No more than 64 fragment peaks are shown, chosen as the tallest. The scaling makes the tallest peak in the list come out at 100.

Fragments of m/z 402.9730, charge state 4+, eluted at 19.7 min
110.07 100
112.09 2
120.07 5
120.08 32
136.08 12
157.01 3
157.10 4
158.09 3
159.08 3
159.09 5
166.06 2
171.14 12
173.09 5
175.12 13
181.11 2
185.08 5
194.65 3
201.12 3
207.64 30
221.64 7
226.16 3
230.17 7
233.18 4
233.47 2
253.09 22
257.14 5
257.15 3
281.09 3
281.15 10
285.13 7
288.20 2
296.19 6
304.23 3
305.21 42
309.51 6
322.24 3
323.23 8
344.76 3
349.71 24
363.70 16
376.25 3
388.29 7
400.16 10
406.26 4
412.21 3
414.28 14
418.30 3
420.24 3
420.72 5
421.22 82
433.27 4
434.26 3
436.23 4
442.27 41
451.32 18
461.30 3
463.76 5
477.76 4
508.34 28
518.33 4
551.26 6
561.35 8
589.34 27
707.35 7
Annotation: 451.32 -> y1 | 226.16 -> y1++ | 508.34 -> y2 | 442.27 -> b1 | 221.64 -> b1++ | 589.34 -> b2 | 363.70 -> b3++ | 421.22 -> b4++ | 281.15 -> b4+++ | 477.76 -> b5++ | 412.21 -> b4-H2O++ | 414.28 -> a1 | 561.35 -> a2 | 253.09 -> int HD | 257.14 -> int FH-CO | 285.13 -> int FH | 400.16 -> int FHD | 110.07 -> imm(H) | 120.08 -> imm(F) | 305.21 -> whole tag
Best hit: (+304.21)-HFHDIM(+15.99)GK(+304.21) (prob. 99%)
PTMs: a TMTpro tag on the N-terminus, oxidation on M6 and a TMTpro tag on K8 | Monoisotopic mass: 1607.8739 Da | Precursor error: -6.8 ppm | Bond coverage: 7 of 7 | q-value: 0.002

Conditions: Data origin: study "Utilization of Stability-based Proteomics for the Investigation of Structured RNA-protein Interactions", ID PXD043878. Taxon: Homo sapiens. Sample conditions: strain: LNCaP; material: nuclear lysate. Peptides were produced with trypsin as the protease. Peptides were fragmented with HCD and the spectra were recorded on Orbitrap Exploris 480.